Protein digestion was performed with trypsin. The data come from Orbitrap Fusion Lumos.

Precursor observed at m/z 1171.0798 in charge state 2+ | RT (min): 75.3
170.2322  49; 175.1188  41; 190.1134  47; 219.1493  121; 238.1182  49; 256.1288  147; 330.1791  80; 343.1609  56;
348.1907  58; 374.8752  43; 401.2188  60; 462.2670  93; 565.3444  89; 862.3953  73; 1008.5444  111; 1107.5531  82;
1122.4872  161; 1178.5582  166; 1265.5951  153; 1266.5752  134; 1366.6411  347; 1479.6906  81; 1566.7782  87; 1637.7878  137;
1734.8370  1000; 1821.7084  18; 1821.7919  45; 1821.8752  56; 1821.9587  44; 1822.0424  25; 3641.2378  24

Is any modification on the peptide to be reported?
None to report.

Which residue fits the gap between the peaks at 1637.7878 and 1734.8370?
Measured gap 97.0492 versus residue mass 97.0528: a match to proline (P).

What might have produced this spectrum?
FVTATSPASLTSSGESLNESTVR
ID confidence: good

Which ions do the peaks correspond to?
175.1188 → y1
462.2670 → y4
1178.5582 → y11
1265.5951 → y12
1366.6411 → y13
1566.7782 → y15
1637.7878 → y16
1734.8370 → y17
1821.8752 → y18
348.1907 → b3
330.1791 → b3-H2O
401.2188 → b4-H2O
219.1493 → a2
238.1182 → SPA-H2O internal
256.1288 → SPA internal
343.1609 → SPAS internal

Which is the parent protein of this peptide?
2-oxoglutarate dehydrogenase, mitochondrial (g.20848, A0A1B6EUW2, Cuerna arida), residues 94 to 116.

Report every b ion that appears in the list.
b3.

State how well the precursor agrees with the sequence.
m/z (calc) = 1171.0795; error = +0.2 ppm.